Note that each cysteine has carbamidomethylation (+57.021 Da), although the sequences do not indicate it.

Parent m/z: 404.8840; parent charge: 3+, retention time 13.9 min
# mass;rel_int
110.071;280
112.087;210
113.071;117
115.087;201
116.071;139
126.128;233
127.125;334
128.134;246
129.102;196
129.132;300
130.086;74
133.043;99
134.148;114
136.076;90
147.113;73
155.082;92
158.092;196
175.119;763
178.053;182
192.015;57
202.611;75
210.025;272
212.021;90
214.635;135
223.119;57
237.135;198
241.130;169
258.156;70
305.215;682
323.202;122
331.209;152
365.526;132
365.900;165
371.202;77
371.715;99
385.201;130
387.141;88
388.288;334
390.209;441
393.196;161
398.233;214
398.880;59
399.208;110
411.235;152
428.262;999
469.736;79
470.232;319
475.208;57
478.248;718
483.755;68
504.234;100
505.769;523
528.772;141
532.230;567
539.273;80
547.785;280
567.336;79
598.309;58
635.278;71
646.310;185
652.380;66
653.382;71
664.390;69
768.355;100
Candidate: TRCGGPRPGVR
How sure: 99%
Modified residues: only the fixed ones | Error: -0.3 ppm | Bond coverage: 9 of 10 | From protein: Hyaluronan and proteoglycan link protein 4 (Hapln4, Q80WM4) | Protein's organism: Mus musculus | Observed mass: 1211.630 Da | Residues whose order the peaks leave open: P6-R7
Annotation: y1 175.119 | y3 331.209 | y4 428.262 | y4^2 214.635 | y8^2 398.233 | y9^2 478.248 | y10^3 371.202 | b2 258.156 | b4 475.208 | b5 532.230 | b7^2 393.196 | b9^2 470.232 | y1-NH3 158.092 | y4-NH3 411.235 | y5-NH3 567.336 | y6-NH3 664.390 | y9-NH3^2 469.736 | y10-NH3^2 547.785 | b2-NH3 241.130 | b7-NH3 768.355 | a5 504.234 | precursor-H2O^3 398.880 | precursor-NH3^3 399.208 | GP internal 155.082 | imm(R-NH3) 112.087 | imm(C(cam)) 133.043

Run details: Organisms in this study: Acyrthosiphon pisum and Mus musculus. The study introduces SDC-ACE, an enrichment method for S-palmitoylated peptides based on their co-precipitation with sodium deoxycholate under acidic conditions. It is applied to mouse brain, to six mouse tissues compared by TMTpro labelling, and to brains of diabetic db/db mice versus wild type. Carbonate membrane enrichment, NEM blocking of free cysteines, Lys-C/trypsin digestion, TMTpro labelling, SDC acid precipitation, DTT de-palmitoylation and iodoacetamide alkylation, high-pH RP fractionation into 20 fractions; nanoLC C18, Orbitrap Exploris 480, HCD. Experimental condition: material: tissue membrane protein fraction (pooled TMT mix of six tissues); tmt channels: kidney, heart, brain, liver, brown adipose tissue, white adipose tissue (2 replicates each), tissue mixture; extract: SDC-ACE enriched de-palmitoylated peptides; method: TMTpro labelling, high pH RP fractionation, Orbitrap Exploris 480, HCD; fraction: high pH fraction 03. The proteins underwent trypsin digestion. The method of fragmentation was HCD.